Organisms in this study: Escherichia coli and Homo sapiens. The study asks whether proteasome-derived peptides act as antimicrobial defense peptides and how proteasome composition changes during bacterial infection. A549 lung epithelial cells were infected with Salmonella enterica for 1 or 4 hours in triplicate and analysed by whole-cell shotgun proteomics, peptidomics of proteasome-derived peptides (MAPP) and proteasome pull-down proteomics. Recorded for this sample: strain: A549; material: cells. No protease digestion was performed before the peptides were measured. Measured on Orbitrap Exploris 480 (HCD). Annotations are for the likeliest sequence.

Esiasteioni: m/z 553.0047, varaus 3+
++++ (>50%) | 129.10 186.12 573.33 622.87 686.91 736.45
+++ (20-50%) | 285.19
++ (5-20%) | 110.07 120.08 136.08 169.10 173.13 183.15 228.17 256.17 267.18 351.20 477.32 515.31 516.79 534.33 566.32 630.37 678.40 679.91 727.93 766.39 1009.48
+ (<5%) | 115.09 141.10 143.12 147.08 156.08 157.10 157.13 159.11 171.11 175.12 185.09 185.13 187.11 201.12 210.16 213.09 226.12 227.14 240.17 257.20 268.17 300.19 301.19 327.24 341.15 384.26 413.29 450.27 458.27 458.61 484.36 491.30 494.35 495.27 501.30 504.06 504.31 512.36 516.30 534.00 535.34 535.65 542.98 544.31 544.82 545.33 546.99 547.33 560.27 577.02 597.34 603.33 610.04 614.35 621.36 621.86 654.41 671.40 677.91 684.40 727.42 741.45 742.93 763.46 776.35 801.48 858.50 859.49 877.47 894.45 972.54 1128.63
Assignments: 129.10 -> int VG-28 | 686.91 -> y13^2+ | 622.87 -> y12^2+ | 573.33 -> y11^2+ | 736.45 -> y14^2+ | 186.12 -> b2 | 285.19 -> b3 | 267.18 -> b3-18 | 228.17 -> int KV | 120.08 -> imm. F | 678.40 -> y13-17^2+ | 169.10 -> b2-17 | 256.17 -> int VGV | 727.93 -> y14-17^2+ | 512.36 -> b5 | 547.33 -> precursor-17^3+ | 257.20 -> a3 | 494.35 -> b5-18 | 413.29 -> b4 | 972.54 -> y9-17 | 544.82 -> y10^2+ | 654.41 -> y6-17 | 491.30 -> y14^3+ | 268.17 -> b3-17 | 534.00 -> y15^3+ | 143.12 -> int IG-28 | 614.35 -> y12-17^2+ | 384.26 -> int VKVG | 858.50 -> y8-17 | 1128.63 -> y11-17 | 801.48 -> y7-17 | 327.24 -> int VKV | 157.10 -> int VG | 484.36 -> a5 | 763.46 -> b15^2+ | 171.11 -> int IG
Best hit: GKVKVGVNGFGRIGRL
Assignment confidence: 90%
Runners-up: none found
Modified residues: none; Elemental formula: C74H129N25O18; Cleavages seen: 7 of 15; From protein: Glyceraldehyde-3-phosphate dehydrogenase (GAPDH, P04406); Residues: 2-17; Organism: Homo sapiens